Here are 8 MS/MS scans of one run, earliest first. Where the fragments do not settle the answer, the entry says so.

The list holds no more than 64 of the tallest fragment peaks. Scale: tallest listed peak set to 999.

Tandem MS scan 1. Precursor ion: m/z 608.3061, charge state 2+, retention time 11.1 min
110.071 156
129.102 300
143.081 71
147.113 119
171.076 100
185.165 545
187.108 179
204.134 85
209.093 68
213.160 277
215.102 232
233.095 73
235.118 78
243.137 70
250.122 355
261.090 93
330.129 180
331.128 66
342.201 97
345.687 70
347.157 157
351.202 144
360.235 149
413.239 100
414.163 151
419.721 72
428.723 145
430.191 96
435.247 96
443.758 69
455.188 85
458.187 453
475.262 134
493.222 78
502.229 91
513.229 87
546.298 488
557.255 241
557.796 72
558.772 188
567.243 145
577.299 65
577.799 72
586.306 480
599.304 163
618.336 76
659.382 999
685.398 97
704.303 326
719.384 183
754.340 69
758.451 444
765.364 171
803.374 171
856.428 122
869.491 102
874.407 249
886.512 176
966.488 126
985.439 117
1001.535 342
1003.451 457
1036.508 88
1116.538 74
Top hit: VLEAVHTTDCK
Match confidence: almost certain
Mass error: +0.9 ppm; Bonds covered: 8 of 10; Source protein: NADH:flavin oxidoreductase/NADH oxidase (Amuc_1951, B2UNP8)
Peaks accounted for:
- a2, 185.165
- y9, 1003.451
- y2, 250.122
- y6, 704.303
- y1-18, 129.102
- b2, 213.160
- y8, 874.407
- y10^2, 558.772
- y7, 803.374
- p-18^2, 599.304
- imm. H, 110.071
- y5, 567.243
- b9, 966.488
- y1, 147.113
- y9-18, 985.439
- b4, 413.239
- b3, 342.201
- y9^2, 502.229
- internal HTTD, 455.188
- y9-18^2, 493.222
- y10, 1116.538
- y2-17, 233.095

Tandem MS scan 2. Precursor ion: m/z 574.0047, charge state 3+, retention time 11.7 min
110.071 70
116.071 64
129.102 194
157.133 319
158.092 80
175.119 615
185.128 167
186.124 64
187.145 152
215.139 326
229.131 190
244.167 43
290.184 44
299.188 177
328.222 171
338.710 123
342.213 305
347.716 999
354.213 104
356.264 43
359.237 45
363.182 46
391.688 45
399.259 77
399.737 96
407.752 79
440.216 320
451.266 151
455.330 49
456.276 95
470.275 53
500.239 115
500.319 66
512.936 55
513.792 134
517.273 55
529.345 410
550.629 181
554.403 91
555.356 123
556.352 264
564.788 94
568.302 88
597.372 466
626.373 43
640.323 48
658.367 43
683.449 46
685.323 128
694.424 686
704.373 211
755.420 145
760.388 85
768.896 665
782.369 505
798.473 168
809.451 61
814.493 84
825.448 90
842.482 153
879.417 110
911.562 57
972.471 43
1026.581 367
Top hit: KKVVVEDLDPPAGKPK
Match confidence: almost certain
Mass error: -0.5 ppm; Bonds covered: 11 of 15; Source protein: Uncharacterized protein (Amuc_1485, B2UL34)
Peaks accounted for:
- y7^2, 347.716
- y7, 694.424
- y6, 597.372
- b9, 1026.581
- b2^2, 129.102
- y6^2, 299.188
- b7, 798.473
- internal PPAGK, 451.266
- b9^2, 513.792
- internal PAGK, 354.213
- b7^2, 399.737
- b8^2, 456.276
- b5, 554.403
- y5, 500.319
- y8, 809.451
- b8, 911.562
- b4, 455.330
- b6, 683.449
- y2, 244.167
- b3, 356.264
Another precursor seems to contribute: ALEKRPFPPGQHGMR, 3+, precursor 574.31. Ions: y1 175.119, b2 185.128, y3 363.182, y4 500.239, y6 685.323, y7 782.369, b7 842.482

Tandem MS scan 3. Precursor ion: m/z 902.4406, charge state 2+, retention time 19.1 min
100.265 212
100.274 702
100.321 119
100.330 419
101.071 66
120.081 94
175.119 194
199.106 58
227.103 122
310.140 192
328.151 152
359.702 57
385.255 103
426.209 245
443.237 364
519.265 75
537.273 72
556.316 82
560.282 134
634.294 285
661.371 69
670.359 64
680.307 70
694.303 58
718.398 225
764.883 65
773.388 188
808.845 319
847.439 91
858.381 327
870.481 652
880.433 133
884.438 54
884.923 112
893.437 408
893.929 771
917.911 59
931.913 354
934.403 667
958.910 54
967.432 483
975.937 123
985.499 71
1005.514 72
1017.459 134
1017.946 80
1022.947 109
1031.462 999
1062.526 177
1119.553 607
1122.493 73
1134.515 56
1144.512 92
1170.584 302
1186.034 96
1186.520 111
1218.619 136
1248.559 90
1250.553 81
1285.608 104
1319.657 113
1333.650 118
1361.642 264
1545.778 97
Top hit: GFASRDGQDTVNLPGNR
Match confidence: almost certain
Mass error: +0.4 ppm; Bonds covered: 9 of 16; Source protein: Prepilin-type N-terminal cleavage/methylation domain-containing protein (Amuc_1523, B2ULF7)
Peaks accounted for:
- p-17^2, 893.929
- b9, 934.403
- y8, 870.481
- p-18^2, 893.437
- y4, 443.237
- y11, 1170.584
- b6, 634.294
- b13, 1361.642
- y4-17, 426.209
- y1, 175.119
- a13, 1333.650
- y12, 1285.608
- imm. F, 120.081
- b12, 1248.559
- y5, 556.316
- b5, 519.265
- y9, 985.499
- imm. Q, 101.071
- y14^2, 764.883
- y6, 670.359
- b11, 1134.515
Another precursor seems to contribute: NAEQQERHEQHGGDVFAQPETVGGASEGPFNKR, 4+, precursor 902.42. Ions: y6 718.398, y7 847.439, y9 1005.514, y10 1062.526, y11 1119.553, b9 1122.493, y12 1218.619, b10 1250.553

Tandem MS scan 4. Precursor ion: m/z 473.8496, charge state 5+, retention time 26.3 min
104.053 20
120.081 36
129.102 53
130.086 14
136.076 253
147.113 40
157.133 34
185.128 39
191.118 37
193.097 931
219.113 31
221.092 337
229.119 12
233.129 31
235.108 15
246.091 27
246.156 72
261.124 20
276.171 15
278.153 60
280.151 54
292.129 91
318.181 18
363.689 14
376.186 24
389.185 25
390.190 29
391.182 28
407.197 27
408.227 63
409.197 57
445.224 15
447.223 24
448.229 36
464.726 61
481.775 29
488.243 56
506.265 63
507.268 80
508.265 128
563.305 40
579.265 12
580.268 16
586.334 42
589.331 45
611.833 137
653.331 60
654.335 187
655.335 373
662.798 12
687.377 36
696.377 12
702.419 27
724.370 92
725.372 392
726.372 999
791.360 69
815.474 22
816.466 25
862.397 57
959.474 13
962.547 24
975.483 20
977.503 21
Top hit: IAGEVKDFDPAPYFKTPKDAR
Match confidence: highly likely
Mass error: +0.1 ppm; Bonds covered: 9 of 20; Source protein: 3-oxoacyl-[acyl-carrier-protein] synthase 2 (Amuc_1327, B2UKM8)
Peaks accounted for:
- imm. Y, 136.076
- y10^2, 611.833
- y2, 246.156
- y10^3, 408.227
- b9^2, 488.243
- y5, 586.334
- y9^2, 563.305
- b2, 185.128
- y6, 687.377
- imm. F, 120.081
- a2, 157.133
- y8^2, 481.775
- y8, 962.547
- y7, 815.474
- b9, 975.483
Another precursor seems to contribute: GYAFVEMK, 2+, precursor 472.73. Ions: y1 147.113, b2 221.092, y2 278.153, b3 292.129, y3 407.197, y4 506.265, y5 653.331, y6 724.370

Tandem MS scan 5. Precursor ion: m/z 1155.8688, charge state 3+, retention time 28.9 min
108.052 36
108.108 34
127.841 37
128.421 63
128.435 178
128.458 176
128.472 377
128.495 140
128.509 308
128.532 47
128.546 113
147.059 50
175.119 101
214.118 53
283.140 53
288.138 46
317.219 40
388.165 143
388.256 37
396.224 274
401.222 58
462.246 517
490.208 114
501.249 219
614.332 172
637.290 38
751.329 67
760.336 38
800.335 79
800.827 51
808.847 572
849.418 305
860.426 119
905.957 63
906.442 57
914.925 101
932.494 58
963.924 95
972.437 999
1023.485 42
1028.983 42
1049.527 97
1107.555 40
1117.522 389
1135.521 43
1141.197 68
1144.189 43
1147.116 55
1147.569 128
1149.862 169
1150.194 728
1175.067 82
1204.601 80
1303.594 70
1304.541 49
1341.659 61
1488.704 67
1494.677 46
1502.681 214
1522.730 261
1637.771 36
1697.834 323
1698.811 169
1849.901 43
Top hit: DMSRPTHYERNNDIVDLGSNQYPSVDWTR
Match confidence: highly likely
Mass error: +1.2 ppm; Bonds covered: 13 of 28; Source protein: beta-galactosidase (Amuc_0824, B2UQC2)
Peaks accounted for:
- b16^2, 972.437
- p-17^3, 1150.194
- b13^2, 808.847
- y3, 462.246
- y28^3, 1117.522
- y13, 1522.730
- b26^2, 1502.681
- p-18^3, 1149.862
- y7, 860.426
- b4, 490.208
- b15^2, 914.925
- y1, 175.119
- b16-17^2, 963.924
- y20^2, 1175.067
- b13-17^2, 800.335
- b22^2, 1303.594
- b12^2, 751.329
- y25^2, 1488.704
- y16, 1849.901
- y8, 1023.485
- b17^2, 1028.983
- b10^2, 637.290
- y14, 1637.771

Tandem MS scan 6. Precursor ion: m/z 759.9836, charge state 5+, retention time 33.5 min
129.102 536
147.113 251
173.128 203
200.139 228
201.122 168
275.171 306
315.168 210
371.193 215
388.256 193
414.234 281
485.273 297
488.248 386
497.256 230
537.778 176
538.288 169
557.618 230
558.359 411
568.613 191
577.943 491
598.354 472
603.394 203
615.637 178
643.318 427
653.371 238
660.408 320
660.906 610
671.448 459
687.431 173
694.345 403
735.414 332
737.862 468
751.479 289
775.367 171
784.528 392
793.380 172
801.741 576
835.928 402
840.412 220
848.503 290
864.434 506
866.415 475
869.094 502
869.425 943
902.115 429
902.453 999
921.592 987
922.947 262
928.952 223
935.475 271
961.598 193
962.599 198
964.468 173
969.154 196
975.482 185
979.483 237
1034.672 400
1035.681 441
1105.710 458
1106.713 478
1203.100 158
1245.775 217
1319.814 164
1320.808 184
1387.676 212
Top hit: SAAKNYASVTVVSDPADYARILDEMQTHKGDTTLK
Match confidence: about even
Peaks accounted for:
- y24^3 iso1, 902.453
- y23^3 iso1, 869.425
- y21^3, 801.741
- y1-18, 129.102
- y23^3, 869.094
- y24^3, 902.115
- b10-18^2, 488.248
- y1, 147.113
- b10^2, 497.256
- b8, 793.380
Another precursor seems to contribute: AKDVALHIIGLLGAK, 2+, precursor 759.97. Ions: b2 200.139, y3 275.171, b3 315.168, y4 388.256, b4 414.234, b5 485.273, y6 558.359, b6 598.354, y7 671.448, b7 735.414, y8 784.528, b8 848.503, y9 921.592, y10 1034.672, y11 1105.710, y13 1319.814

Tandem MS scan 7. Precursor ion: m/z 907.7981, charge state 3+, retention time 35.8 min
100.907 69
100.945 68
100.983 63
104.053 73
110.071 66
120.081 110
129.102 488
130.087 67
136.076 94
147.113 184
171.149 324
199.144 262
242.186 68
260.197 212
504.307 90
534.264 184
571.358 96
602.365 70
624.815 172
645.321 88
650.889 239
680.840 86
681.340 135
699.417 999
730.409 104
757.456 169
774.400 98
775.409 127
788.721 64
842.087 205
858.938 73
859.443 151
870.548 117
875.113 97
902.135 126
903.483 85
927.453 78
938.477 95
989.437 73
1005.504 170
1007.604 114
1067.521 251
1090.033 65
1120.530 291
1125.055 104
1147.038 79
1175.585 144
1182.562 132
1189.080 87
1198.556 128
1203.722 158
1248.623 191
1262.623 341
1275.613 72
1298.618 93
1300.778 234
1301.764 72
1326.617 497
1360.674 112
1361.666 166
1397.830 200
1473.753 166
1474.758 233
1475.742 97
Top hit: VVFQDLCRVDNAIKDGSMGENAVLK
Match confidence: highly likely
Mass error: +3.6 ppm; Bonds covered: 10 of 24; Source protein: 2,3-bisphosphoglycerate-independent phosphoglycerate mutase (gpmI, B2UMU5)
Peaks accounted for:
- y1-18, 129.102
- a2, 171.149
- y11, 1120.530
- b2, 199.144
- b13 iso1, 1474.758
- y2, 260.197
- y12, 1248.623
- y1, 147.113
- y12^2, 624.815
- y10, 1005.504
- b12 iso1, 1361.666
- b13, 1473.753
- b10, 1175.585
- b12^2 iso1, 681.340
- b12, 1360.674
- imm. F, 120.081
- y7, 730.409
- b11^2, 645.321
- b12^2, 680.840
- imm. M, 104.053
- b15^2, 858.938
- y2-18, 242.186
- y1-17, 130.087
Another precursor seems to contribute: YRVDGALYEMQPPPVHLSVPVISR, 3+, precursor 908.48. Ions: b4 534.264, y5 571.358, y7 757.456, b7 775.409, b8 938.477, y9 1007.604, b9 1067.521, b10 1198.556, y11 1203.722, y12 1300.778, b11 1326.617, y13 1397.830

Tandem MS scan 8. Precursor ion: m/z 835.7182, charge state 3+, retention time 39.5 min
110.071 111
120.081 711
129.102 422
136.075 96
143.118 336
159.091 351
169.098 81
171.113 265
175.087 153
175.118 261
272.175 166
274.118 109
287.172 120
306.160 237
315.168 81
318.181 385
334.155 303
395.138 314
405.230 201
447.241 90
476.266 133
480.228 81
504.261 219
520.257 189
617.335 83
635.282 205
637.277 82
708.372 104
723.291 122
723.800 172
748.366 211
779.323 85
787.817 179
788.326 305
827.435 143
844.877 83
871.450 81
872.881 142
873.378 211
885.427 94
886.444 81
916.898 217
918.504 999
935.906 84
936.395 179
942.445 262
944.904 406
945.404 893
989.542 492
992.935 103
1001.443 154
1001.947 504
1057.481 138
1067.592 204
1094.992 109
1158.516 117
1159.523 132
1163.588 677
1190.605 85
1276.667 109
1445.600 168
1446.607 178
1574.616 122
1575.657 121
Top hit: AVFWLGSGIEGDDTDGHIDDMVR
Match confidence: almost certain
Mass error: +2.0 ppm; Bonds covered: 17 of 22; Source protein: Agmatine deiminase (Amuc_0117, B2ULR8)
Peaks accounted for:
- y18^2 iso1, 945.404
- imm. F, 120.081
- y18^2, 944.904
- b3, 318.181
- imm. W, 159.091
- a2, 143.118
- y14^2 iso1, 788.326
- internal FW, 334.155
- b2, 171.113
- y8, 942.445
- y1, 175.118
- internal FW-28, 306.160
- b4, 504.261
- y6, 748.366
- y16^2 iso1, 873.378
- y5, 635.282
- y3, 405.230
- y4, 520.257
- y18-17^2, 936.395
- y14^2, 787.817
- y13 iso1, 1446.607
- y13, 1445.600
- y19^2, 1001.443
- y16^2, 872.881
- y9, 1057.481
- a4, 476.266
- y21-17^2, 1159.523
- y13^2, 723.291
- y14, 1574.616
- y10, 1158.516
- imm. H, 110.071
- y19-17^2, 992.935
- y7, 885.427
- internal FWL, 447.241
- y14-17^2, 779.323
- y18-18^2, 935.906
- b5, 617.335
- y11^2, 637.277
- internal LGSG, 315.168

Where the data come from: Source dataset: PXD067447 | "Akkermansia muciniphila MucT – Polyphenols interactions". The biological source of the sample is Akkermansia muciniphila ATCC BAA-835. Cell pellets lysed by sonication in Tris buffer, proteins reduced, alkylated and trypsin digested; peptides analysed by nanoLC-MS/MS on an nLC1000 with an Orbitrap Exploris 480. Sample details: strain: MucT (ATCC BAA-835); material: cells; medium: basal medium; treatment: vehicle control; time: 12 h. The proteins were cleaved with trypsin. Fragmentation by HCD; spectra measured on Orbitrap Exploris 480.